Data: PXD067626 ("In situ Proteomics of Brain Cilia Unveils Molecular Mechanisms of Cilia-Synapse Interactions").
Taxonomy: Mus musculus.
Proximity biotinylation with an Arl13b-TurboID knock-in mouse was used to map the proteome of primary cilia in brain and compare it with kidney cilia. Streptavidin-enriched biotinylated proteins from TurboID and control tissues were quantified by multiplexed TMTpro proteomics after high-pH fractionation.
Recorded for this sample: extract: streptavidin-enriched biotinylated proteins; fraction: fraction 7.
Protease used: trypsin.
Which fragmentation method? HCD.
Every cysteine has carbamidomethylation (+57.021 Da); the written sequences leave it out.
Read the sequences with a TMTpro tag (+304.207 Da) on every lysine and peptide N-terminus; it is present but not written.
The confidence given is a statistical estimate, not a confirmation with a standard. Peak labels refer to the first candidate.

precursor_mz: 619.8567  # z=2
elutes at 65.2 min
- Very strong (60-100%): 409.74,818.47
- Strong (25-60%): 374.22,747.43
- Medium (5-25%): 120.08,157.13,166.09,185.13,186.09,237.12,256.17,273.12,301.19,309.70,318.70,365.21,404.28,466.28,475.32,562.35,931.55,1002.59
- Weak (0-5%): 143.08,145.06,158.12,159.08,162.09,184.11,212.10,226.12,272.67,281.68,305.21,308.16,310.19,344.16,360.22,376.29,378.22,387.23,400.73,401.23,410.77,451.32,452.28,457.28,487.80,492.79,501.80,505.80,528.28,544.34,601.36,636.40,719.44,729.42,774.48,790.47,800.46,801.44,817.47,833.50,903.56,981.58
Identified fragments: y1 at 166.09 | y2 at 237.12 | y3 at 308.16 | b1 at 404.28 | b2 at 475.32 | b3 at 562.35 | b5 at 747.43 | b6 at 818.47 | b7 at 931.55 | b8 at 1002.59 | b3-H2O at 544.34 | b4-H2O at 601.36 | b5-H2O at 729.42 | b6-H2O at 800.46 | b6-NH3 at 801.44 | a1 at 376.29 | a5 at 719.44 | a6 at 790.47 | a7 at 903.56 | internal-AA at 143.08 | internal-SG at 145.06 | internal-AL-CO at 157.13 | internal-AS at 159.08 | internal-AL at 185.13 | internal-GQ at 186.09 | internal-ALA at 256.17 | internal-SGQ at 273.12 | internal-ASGQ at 344.16 | F immonium at 120.08 | intact tag at 305.21
Interpretation: VASGQALAAF
Posterior probability: 99%
Mods: only the fixed ones
Chemical formula: C50[13C]7H92N12[15N]2O16
Mass error: -0.2 ppm
Taxon: Mus musculus
Neutral mass: 1237.699 Da